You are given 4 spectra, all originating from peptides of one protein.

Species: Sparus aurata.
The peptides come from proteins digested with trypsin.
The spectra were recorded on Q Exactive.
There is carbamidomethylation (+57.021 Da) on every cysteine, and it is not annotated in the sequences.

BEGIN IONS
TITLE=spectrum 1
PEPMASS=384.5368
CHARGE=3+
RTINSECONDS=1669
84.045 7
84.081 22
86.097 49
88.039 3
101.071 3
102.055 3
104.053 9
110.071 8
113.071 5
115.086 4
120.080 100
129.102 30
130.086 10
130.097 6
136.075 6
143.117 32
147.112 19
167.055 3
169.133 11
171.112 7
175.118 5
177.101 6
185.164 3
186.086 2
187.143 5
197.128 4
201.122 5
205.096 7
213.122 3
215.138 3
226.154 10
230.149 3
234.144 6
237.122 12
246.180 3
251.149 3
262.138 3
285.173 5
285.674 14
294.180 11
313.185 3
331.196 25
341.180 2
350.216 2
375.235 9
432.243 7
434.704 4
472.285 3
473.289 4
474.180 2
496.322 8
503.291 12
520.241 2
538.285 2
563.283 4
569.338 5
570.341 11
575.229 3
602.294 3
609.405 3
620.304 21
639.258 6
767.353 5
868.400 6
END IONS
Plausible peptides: {"AVITKDDDFK": "99%"}
Peaks accounted for: Imm-K-NH3 at 84.081, Imm-L/I at 86.097, Imm-D at 88.039, Imm-F at 120.080, y1-H2O at 129.102, y1-NH3 at 130.086, a2 at 143.117, y1 at 147.112, b2 at 171.112, int(IT-CO) at 187.143, int(IT-H2O) at 197.128, int(IT) at 215.138, int(TK) at 230.149, y2 at 294.180, y7++ at 434.704, int(KDDD) at 474.180, y5 at 639.258, y6 at 767.353, y7 at 868.400
Looks chimeric with: FGMTPSK (2+), giving b2 at 205.096, y2 at 234.144, y3 at 331.196, y4 at 432.243, y5 at 563.283, y6 at 620.304

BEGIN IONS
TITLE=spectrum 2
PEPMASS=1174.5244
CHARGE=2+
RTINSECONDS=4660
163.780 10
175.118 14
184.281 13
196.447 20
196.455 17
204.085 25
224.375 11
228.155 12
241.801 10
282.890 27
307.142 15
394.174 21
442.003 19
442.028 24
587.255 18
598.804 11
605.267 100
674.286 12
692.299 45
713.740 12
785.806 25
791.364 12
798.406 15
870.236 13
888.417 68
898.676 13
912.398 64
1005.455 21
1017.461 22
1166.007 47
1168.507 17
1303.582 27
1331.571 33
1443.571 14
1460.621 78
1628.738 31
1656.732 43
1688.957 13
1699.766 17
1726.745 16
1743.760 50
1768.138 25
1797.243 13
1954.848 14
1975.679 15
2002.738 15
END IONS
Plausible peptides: {"RGFYICDQQYEPVSPNSCK": "99%"}
Peaks accounted for: y2 at 307.142, y3 at 394.174, y5-H2O at 587.255, y5 at 605.267, y6-H2O at 674.286, y6 at 692.299, y7 at 791.364, y8 at 888.417, b7 at 912.398, y9 at 1017.461, p-NH3++ at 1166.007, b9 at 1168.507, a10 at 1303.582, b10 at 1331.571, b11-NH3 at 1443.571, b11 at 1460.621, a13 at 1628.738, b13 at 1656.732, b14-NH3 at 1726.745, b14 at 1743.760, b16 at 1954.848

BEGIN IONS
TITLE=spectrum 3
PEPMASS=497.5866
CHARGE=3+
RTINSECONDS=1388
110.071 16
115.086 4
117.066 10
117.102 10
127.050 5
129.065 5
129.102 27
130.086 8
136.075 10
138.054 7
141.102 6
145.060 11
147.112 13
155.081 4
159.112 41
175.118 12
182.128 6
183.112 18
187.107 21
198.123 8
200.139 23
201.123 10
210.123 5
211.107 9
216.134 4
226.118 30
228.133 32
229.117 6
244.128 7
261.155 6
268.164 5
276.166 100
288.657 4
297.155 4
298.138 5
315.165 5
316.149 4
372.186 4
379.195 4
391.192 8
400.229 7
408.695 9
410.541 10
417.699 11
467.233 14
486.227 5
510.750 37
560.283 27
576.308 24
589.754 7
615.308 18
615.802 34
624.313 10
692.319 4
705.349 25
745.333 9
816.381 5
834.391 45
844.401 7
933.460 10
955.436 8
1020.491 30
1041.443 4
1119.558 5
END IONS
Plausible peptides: {"GSVQVSVEEGKDTR": "99%"}
Peaks accounted for: a2 at 117.066, b2-H2O at 127.050, b2 at 145.060, int(SV-CO) at 159.112, y1 at 175.118, int(SV) at 187.107, int(VQ-CO) at 200.139, int(VE-CO) at 201.123, int(VE-H2O) at 211.107, a3 at 216.134, b3-H2O at 226.118, int(VQ) at 228.133, int(VE) at 229.117, b3 at 244.128, y2 at 276.166, y5++ at 288.657, int(SVQ-H2O) at 297.155, int(SVE-H2O) at 298.138, int(SVQ) at 315.165, int(SVE) at 316.149, b4 at 372.186, y3 at 391.192, y7-H2O++ at 408.695, y7++ at 417.699, y8++ at 467.233, y9++ at 510.750, y10++ at 560.283, y5 at 576.308, y11-H2O++ at 615.308, y11-NH3++ at 615.802, y11++ at 624.313, y6 at 705.349, y7-H2O at 816.381, y7 at 834.391, y8 at 933.460, b10-NH3 at 955.436, y9 at 1020.491, y10 at 1119.558

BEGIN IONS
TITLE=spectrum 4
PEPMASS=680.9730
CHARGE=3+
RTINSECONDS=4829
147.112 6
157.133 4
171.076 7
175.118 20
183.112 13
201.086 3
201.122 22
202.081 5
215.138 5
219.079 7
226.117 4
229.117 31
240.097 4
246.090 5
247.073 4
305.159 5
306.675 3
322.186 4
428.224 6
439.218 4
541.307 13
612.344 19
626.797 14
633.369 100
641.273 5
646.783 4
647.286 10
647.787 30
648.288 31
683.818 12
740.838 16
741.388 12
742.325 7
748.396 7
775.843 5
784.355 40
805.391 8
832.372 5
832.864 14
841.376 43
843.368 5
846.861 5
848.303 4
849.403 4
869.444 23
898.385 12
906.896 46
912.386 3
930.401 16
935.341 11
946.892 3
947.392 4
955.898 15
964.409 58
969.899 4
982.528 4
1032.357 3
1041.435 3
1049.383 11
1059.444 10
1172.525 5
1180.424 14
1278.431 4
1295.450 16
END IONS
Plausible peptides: {"IDMNSNNGCMRDPTLFR": "99%"}
Peaks accounted for: y1 at 175.118, a2 at 201.122, int(NS) at 202.081, int(TL) at 215.138, int(DM-CO) at 219.079, b2 at 229.117, int(MN) at 246.090, int(DM) at 247.073, y2-NH3 at 305.159, y2 at 322.186, y10++ at 626.797, y5 at 633.369, y11++ at 683.818, y12++ at 740.838, y6 at 748.396, y13-NH3++ at 775.843, y13++ at 784.355, y14-H2O++ at 832.372, y14-NH3++ at 832.864, y14++ at 841.376, y15-NH3++ at 898.385, y15++ at 906.896, y16-NH3++ at 955.898, y16++ at 964.409
Looks chimeric with: RAAEIAEQLESTTSDYEK (3+), giving y1 at 147.112, b4 at 428.224, y3 at 439.218, b5 at 541.307, b6 at 612.344, y5 at 641.273, b7 at 741.388, y6 at 742.325, y7 at 843.368, b8 at 869.444, y8 at 930.401, b9 at 982.528, y9 at 1059.444, y10 at 1172.525

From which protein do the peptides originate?
Bifunctional glutamate/proline--tRNA ligase (EPRS1, A0A671YUF6).